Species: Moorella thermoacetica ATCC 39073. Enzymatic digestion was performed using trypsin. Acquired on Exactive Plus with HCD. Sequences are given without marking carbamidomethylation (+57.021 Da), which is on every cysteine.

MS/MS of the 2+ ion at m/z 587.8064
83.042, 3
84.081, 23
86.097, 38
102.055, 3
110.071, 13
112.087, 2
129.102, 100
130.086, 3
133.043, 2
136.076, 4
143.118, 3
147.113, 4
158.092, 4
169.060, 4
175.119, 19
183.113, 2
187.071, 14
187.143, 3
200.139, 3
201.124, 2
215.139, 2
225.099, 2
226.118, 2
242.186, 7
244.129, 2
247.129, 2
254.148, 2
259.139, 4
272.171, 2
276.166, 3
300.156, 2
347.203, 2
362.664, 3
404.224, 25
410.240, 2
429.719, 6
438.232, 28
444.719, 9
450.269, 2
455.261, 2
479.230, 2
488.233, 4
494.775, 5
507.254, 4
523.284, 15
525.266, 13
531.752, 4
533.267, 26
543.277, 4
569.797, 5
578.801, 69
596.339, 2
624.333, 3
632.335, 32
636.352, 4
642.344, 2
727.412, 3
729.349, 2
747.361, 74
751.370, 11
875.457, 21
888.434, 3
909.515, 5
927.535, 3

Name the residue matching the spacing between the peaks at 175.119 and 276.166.
Spacing 101.047 -> threonine (T), residue mass 101.048.

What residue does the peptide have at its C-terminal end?
Arginine, R.

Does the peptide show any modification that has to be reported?
Negative.

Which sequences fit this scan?
EGLKDVEGATR
Reliability: secure

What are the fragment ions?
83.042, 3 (n/a)
84.081, 23 (imm(K-NH3))
86.097, 38 (imm(L/I))
102.055, 3 (a1)
110.071, 13 (n/a)
112.087, 2 (imm(R-NH3))
129.102, 100 (n/a)
130.086, 3 (n/a)
133.043, 2 (n/a)
136.076, 4 (n/a)
143.118, 3 (n/a)
147.113, 4 (n/a)
158.092, 4 (y1-NH3)
169.060, 4 (b2-H2O)
175.119, 19 (y1)
183.113, 2 (n/a)
187.071, 14 (b2)
187.143, 3 (n/a)
200.139, 3 (n/a)
201.124, 2 (n/a)
215.139, 2 (n/a)
225.099, 2 (n/a)
226.118, 2 (n/a)
242.186, 7 (internal LK)
244.129, 2 (internal KD)
247.129, 2 (n/a)
254.148, 2 (n/a)
259.139, 4 (y2-NH3)
272.171, 2 (n/a)
276.166, 3 (y2)
300.156, 2 (b3)
347.203, 2 (y3)
362.664, 3 (n/a)
404.224, 25 (y4)
410.240, 2 (b4-H2O)
429.719, 6 (y8-NH3^2)
438.232, 28 (y8^2)
444.719, 9 (n/a)
450.269, 2 (n/a)
455.261, 2 (n/a)
479.230, 2 (n/a)
488.233, 4 (n/a)
494.775, 5 (y9^2)
507.254, 4 (n/a)
523.284, 15 (y10^2)
525.266, 13 (b5-H2O)
531.752, 4 (n/a)
533.267, 26 (y5)
543.277, 4 (b5)
569.797, 5 (n/a)
578.801, 69 (p-H2O^2)
596.339, 2 (n/a)
624.333, 3 (b6-H2O)
632.335, 32 (y6)
636.352, 4 (n/a)
642.344, 2 (b6)
727.412, 3 (n/a)
729.349, 2 (y7-H2O)
747.361, 74 (y7)
751.370, 11 (n/a)
875.457, 21 (y8)
888.434, 3 (n/a)
909.515, 5 (n/a)
927.535, 3 (n/a)

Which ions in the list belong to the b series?
b2, b3, b5 and b6.

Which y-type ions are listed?
y1, y2, y3, y4, y5, y6, y7, y8, y9 and y10.